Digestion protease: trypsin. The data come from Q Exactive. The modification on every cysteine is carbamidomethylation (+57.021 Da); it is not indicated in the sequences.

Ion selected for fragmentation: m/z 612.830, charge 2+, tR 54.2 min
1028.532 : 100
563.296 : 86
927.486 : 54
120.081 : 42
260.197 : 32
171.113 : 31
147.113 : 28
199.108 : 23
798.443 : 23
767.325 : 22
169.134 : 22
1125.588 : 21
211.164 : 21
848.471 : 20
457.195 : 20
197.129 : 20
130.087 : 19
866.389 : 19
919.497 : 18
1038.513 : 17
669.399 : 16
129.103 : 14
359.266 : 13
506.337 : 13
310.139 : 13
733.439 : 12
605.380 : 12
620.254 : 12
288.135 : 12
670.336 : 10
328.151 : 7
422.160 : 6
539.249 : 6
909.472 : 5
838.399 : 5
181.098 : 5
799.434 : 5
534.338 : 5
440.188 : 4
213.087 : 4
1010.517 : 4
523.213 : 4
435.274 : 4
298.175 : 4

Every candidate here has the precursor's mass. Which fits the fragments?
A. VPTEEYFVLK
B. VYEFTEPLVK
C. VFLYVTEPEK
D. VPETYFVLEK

A, which is VPTEEYFVLK.

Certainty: 99%
Annotated peaks: y8 at 1028.532, y9^2 at 563.296, y7 at 927.486, immonium F at 120.081, y2 at 260.197, internal-PT-28 at 171.113, y1 at 147.113, internal-PT at 199.108, y6 at 798.443, internal-PTEEYF at 767.325, a2 at 169.134, y9 at 1125.588, internal-PTEE at 457.195, b2 at 197.129, y1-17 at 130.087, b7 at 866.389, y5 at 669.399, y1-18 at 129.103, y3 at 359.266, y4 at 506.337, internal-PTE-18 at 310.139, internal-PTEEY at 620.254, internal-PTE at 328.151, internal-EEY at 422.160, internal-EYFV at 539.249, y7-18 at 909.472, a7 at 838.399, internal-PT-18 at 181.098, y8-18 at 1010.517, b3 at 298.175